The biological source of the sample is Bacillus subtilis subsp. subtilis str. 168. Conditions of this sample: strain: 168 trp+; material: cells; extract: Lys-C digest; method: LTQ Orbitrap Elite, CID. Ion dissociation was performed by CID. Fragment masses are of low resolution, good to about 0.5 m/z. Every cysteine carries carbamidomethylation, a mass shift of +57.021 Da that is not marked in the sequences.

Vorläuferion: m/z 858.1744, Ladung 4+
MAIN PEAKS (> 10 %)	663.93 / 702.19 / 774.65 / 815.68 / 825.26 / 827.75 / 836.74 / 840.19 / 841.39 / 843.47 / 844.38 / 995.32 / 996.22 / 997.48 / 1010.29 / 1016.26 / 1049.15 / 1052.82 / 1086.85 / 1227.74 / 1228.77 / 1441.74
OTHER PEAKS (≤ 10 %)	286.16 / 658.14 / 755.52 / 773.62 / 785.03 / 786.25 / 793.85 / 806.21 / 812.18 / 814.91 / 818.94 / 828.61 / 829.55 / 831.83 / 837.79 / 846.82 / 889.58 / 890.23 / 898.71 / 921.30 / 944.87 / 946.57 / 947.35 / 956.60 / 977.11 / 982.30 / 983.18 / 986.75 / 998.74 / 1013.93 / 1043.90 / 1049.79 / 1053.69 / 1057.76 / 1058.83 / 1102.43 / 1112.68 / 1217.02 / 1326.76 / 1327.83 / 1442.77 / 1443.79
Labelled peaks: y13++ 774.65; y14++ +T 825.26; y15++ +E 889.58; y16++ +N 946.57; y17++ +P 995.32; y18++ +D 1052.82; y18+++ 702.19; y20+++ +DV 773.62; y21++ +D 1217.02; y24+++ +RLE 944.87; y25+++ +L 982.30; y26+++ +T 1016.26; y27+++ +V 1049.15; y28+++ +L 1086.85; b2 +[Carbamyl]-EL 286.16; b6 755.52; b8 +LE 997.48; b9 +D 1112.68; b10 +D 1227.74; b11 +V 1326.76; b12 +D 1441.74; b11++ or y17+++ 663.93; b10 13C 1228.77; b11 13C 1327.83; b12 13C 1442.77
Match: [Carbamyl]-ELVTLRLEDDVDPNETTGQHLKPAEFYEK
Estimated confidence: 80%
Other candidates: none
Precursor neutral mass: 3428.668 Da